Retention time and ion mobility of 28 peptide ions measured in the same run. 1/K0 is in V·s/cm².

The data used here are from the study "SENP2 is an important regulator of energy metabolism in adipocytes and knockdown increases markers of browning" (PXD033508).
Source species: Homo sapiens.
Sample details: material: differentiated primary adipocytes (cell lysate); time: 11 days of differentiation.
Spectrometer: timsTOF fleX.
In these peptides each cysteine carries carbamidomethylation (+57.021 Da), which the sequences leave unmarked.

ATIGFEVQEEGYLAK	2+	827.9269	43.6	1.028
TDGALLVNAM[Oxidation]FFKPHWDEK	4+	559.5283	51.0	0.860
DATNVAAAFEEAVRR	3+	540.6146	51.2	0.829
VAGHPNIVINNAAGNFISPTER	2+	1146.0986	36.4	1.222
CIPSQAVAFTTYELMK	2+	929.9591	62.8	1.098
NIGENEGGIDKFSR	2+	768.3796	15.3	0.981
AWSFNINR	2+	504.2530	38.1	0.800
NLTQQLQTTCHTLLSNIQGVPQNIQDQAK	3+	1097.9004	65.5	1.077
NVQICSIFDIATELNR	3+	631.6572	79.1	0.856
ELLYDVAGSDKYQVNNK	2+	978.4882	29.3	1.133
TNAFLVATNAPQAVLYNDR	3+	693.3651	52.1	0.921
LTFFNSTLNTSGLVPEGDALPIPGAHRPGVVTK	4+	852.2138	61.8	1.030
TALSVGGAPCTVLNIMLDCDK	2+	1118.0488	76.4	1.195
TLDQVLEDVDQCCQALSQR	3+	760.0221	64.4	0.924
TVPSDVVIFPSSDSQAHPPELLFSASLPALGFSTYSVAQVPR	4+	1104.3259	79.5	1.260
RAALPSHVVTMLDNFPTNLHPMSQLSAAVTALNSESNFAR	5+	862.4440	78.1	1.063
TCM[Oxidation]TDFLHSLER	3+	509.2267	36.6	0.774
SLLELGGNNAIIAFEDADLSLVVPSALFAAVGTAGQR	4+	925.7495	81.2	1.142
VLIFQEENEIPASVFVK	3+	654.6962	66.9	0.906
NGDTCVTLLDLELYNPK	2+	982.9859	62.7	1.119
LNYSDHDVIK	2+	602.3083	11.1	0.895
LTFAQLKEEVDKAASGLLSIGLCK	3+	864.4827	79.9	1.109
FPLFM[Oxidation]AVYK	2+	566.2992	51.1	0.859
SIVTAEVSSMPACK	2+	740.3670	26.9	1.022
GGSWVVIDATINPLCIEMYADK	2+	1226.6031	79.5	1.282
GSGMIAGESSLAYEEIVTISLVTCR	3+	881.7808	79.9	1.085
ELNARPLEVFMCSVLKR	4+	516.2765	71.8	0.814
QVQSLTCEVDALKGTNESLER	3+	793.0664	39.0	1.012